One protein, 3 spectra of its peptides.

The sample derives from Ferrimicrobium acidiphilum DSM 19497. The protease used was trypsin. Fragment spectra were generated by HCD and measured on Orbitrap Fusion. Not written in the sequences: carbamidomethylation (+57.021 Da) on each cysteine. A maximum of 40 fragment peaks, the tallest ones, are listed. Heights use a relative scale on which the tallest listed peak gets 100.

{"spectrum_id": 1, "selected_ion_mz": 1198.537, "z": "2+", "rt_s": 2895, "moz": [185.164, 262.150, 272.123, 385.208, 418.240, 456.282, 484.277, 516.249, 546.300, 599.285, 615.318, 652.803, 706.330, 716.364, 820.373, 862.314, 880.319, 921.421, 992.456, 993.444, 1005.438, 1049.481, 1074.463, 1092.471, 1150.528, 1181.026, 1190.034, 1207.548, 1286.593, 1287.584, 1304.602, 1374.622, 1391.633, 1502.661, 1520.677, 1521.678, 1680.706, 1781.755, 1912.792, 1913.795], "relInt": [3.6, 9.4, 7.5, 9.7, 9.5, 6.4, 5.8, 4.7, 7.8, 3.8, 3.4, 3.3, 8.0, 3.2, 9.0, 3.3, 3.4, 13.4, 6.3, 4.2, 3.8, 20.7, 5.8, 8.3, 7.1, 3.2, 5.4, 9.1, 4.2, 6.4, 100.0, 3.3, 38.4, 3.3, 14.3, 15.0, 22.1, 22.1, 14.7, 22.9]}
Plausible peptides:
#1 LVN[+0.9840]GVMTCESPGTGATNCGAGVSR | 0.90
Fragment ions: y2 = 262.150, y4 = 418.240, y6 = 546.300, y7 = 706.330, y8 = 820.373, y9 = 921.421, y10 = 992.456, y11 = 1049.481, y12 = 1150.528, y13 = 1207.548, y14 = 1304.602, y14^2 = 652.803, y15 = 1391.633, y16 = 1520.677, y17 = 1680.706, y18 = 1781.755, y19 = 1912.792, b4 = 385.208, b5 = 484.277, b6 = 615.318, b7 = 716.364, b9 = 1005.438, b10 = 1092.471, y14-18 = 1286.593, y14-17 = 1287.584, y16-18 = 1502.661, b10-18 = 1074.463, a2 = 185.164, a5 = 456.282, VN[+0.9840]G internal = 272.123, y16 13C = 1521.678, y19 13C = 1913.795

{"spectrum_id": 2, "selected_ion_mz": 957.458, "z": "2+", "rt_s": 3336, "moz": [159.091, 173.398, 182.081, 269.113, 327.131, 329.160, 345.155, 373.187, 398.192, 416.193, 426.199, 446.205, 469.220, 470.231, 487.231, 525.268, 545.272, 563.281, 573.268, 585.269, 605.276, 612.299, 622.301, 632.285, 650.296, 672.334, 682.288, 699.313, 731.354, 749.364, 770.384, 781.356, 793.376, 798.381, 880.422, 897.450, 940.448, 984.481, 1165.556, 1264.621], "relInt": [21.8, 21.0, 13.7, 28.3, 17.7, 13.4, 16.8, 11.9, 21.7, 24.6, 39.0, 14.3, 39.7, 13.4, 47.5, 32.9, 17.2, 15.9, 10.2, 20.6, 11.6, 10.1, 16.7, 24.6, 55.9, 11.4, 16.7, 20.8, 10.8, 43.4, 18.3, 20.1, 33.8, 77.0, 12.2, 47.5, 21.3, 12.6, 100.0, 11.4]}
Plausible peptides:
#1 SAWAAYVPGAFPDNVVSY | 0.99
Fragment ions: y1 = 182.081, y2 = 269.113, y7 = 793.376, y8 = 940.448, y11 = 1165.556, y12 = 1264.621, b3 = 345.155, b4 = 416.193, b5 = 487.231, b6 = 650.296, b7 = 749.364, y5-18 = 563.281, b5-18 = 469.220, b6-18 = 632.285, b7-18 = 731.354, a6 = 622.301, PDN internal = 327.131, AWA internal = 329.160, PGAF internal = 373.187, PDNV internal = 426.199, PDNVV internal = 525.268, PGAFPD internal = 585.269, PDNVVS internal = 612.299, Imm-W = 159.091

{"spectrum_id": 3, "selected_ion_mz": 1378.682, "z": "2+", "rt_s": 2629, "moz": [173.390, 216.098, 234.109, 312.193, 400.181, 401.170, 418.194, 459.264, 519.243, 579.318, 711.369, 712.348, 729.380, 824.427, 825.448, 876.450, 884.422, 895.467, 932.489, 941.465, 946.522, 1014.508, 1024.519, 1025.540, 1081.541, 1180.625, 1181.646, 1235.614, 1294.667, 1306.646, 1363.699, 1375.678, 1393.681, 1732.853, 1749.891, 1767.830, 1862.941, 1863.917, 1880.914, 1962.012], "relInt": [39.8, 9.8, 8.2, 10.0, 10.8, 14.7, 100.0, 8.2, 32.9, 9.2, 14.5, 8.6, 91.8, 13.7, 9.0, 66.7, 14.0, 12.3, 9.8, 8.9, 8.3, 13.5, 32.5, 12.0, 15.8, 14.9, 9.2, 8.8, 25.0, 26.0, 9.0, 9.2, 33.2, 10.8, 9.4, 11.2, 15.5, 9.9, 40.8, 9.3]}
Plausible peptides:
#1 VKGGTAYFAEGPGASPNYIFPLTPSTN | 0.99
Fragment ions: y2 = 234.109, y4 = 418.194, y5 = 519.243, y7 = 729.380, y8 = 876.450, y12 = 1363.699, y17 = 1732.853, b8 = 824.427, b9 = 895.467, b10 = 1024.519, b11 = 1081.541, b13 = 1235.614, b14 = 1306.646, b15 = 1393.681, b18 = 1767.830, b18^2 = 884.422, b19 = 1880.914, b20^2 = 1014.508, y2-18 = 216.098, y4-18 = 400.181, y4-17 = 401.170, y7-18 = 711.369, y7-17 = 712.348, b15-18 = 1375.678, b19-18 = 1862.941, b19-17 = 1863.917, PLT internal = 312.193, FPLT internal = 459.264

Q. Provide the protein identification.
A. Periplasmic oligopeptide-binding protein (oppA, A0A0D8FXN5).

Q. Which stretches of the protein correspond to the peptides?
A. VKGGTAYFAEGPGASPNYIFPLTPSTN (54-80), SAWAAYVPGAFPDNVVSY (159-176), LVNGVMTCESPGTGATNCGAGVSR (436-459).

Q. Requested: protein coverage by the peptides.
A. Coverage = 69/626 residues = 11%.